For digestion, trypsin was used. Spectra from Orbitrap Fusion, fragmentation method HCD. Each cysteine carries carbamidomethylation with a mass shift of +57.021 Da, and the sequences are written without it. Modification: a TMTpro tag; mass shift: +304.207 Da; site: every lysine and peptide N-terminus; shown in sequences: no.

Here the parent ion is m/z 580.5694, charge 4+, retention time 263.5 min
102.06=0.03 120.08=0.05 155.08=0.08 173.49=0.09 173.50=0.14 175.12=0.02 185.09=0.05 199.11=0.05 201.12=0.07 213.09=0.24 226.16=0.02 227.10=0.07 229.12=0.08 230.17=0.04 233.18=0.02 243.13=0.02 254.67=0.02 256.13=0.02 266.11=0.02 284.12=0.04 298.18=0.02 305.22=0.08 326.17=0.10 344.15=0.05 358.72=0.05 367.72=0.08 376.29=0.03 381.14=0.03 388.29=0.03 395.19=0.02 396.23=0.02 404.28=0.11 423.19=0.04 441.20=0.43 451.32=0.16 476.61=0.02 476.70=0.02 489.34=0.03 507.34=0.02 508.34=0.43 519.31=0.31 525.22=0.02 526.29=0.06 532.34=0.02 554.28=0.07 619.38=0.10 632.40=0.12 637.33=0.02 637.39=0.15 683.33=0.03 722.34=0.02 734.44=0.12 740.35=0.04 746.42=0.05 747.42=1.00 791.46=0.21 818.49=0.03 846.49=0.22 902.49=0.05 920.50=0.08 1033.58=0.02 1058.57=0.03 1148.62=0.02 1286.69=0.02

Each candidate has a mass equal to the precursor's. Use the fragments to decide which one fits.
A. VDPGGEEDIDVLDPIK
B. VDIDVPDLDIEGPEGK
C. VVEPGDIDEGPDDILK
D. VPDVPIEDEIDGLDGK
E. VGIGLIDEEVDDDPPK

Option B, VDIDVPDLDIEGPEGK. b and y ions matched in the spectrum: 4 for A, 19 for B, 4 for C, 5 for D and 3 for E.

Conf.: 99%
Ions assigned:
m/z 102.06: immonium E
m/z 155.08: int. GP
m/z 185.09: int. PD-CO
m/z 199.11: int. PE-CO
m/z 201.12: int. DI-CO
m/z 213.09: int. PD
m/z 226.16: y1++
m/z 227.10: int. PE
m/z 229.12: int. DI
m/z 243.13: int. IE
m/z 254.67: y2++
m/z 266.11: int. EGP-H2O
m/z 284.12: int. EGP
m/z 305.22: whole tag
m/z 326.17: int. PDL
m/z 344.15: int. DID
m/z 358.72: y4-H2O++
m/z 367.72: y4++
m/z 376.29: a1
m/z 396.23: y5++
m/z 404.28: b1
m/z 441.20: int. PDLD
m/z 451.32: y1
m/z 508.34: y2
m/z 519.31: b2
m/z 554.28: int. PDLDI
m/z 619.38: y3-H2O
m/z 632.40: b3
m/z 637.39: y3
m/z 683.33: int. PDLDIE
m/z 734.44: y4
m/z 747.42: b4
m/z 791.46: y5
m/z 818.49: a5
m/z 846.49: b5
m/z 902.49: y6-H2O
m/z 920.50: y6
m/z 1033.58: y7
m/z 1058.57: b7
m/z 1148.62: y8
m/z 1286.69: b9